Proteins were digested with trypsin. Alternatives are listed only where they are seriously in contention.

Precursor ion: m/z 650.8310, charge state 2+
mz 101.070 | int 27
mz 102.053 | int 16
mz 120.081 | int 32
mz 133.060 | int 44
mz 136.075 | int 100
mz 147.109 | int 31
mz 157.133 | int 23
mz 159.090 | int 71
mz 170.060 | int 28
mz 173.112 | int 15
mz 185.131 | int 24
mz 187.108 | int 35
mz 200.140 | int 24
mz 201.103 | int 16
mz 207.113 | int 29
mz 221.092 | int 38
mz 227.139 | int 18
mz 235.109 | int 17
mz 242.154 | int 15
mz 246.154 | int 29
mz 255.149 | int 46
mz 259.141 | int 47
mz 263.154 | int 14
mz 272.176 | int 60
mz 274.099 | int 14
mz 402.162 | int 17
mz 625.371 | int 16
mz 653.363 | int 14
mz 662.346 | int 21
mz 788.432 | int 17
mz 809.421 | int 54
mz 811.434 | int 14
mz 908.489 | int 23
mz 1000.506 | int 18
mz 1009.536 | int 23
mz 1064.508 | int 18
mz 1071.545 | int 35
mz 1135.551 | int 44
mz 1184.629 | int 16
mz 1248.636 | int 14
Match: YGATVFSWELK - 99%
Elemental formula: C63H89N13O17 | Precursor error: -1.9 ppm | Share of listed intensity explained: 31% | Cleavages seen: 5 of 10 | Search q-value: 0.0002 | Neutral mass: 1299.647 Da
Assigned peaks: 120.081 immonium F; 136.075 immonium Y; 159.090 immonium W; 221.092 b2; 662.346 y5; 809.421 y6; 908.489 y7; 1009.536 y8
Probable co-eluting peptide: WLSGEQLAEM[+15.9949]YHELVK, 3+, precursor 650.32. Ions: 625.371 y5; 788.432 y6; 1064.508 y8; 1135.551 y9; 1248.636 y10